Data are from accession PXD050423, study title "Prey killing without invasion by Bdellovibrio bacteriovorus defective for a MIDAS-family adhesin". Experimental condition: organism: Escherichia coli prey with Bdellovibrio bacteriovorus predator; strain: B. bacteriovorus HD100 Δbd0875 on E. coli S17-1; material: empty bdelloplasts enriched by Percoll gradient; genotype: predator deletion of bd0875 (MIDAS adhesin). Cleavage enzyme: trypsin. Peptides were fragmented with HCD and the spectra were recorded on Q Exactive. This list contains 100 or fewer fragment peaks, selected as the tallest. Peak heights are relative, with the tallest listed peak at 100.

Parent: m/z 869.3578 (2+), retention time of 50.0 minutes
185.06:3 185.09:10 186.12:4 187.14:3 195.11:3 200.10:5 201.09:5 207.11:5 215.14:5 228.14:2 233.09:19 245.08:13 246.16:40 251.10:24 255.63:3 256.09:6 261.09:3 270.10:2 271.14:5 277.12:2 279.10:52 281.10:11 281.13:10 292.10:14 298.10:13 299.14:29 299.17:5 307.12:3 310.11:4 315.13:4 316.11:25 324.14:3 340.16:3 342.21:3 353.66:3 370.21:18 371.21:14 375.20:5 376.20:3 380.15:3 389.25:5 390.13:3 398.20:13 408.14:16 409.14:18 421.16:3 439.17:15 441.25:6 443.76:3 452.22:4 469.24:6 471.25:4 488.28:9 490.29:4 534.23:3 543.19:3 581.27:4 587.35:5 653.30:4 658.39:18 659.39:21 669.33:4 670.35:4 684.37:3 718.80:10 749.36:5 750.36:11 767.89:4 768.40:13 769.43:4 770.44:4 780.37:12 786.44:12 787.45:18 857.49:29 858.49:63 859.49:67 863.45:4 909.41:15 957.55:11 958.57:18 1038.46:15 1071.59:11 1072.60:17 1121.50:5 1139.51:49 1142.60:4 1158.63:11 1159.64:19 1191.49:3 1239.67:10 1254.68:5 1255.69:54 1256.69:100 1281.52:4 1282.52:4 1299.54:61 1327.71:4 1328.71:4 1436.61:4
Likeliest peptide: DWHC(cam)TEEMMELTR, near certain, 99%
Modified residues: carbamidomethylation on C4
Precursor error: +3.1 ppm
Share of listed intensity explained: 16%
Backbone bonds with an ion: 7 of 12
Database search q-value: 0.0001
Observed mass: 1736.701 Da
What each peak is:
- y3+, 389.25
- y6+, 780.37
- y7+, 909.41
- y8+, 1038.46
- y9+, 1139.51
- y10+, 1299.54
- y11+, 1436.61
- y11++, 718.80
- b3+, 439.17
- y9-H2O+, 1121.50
- y10-H2O+, 1281.52
- y10-NH3+, 1282.52
- b3-H2O+, 421.16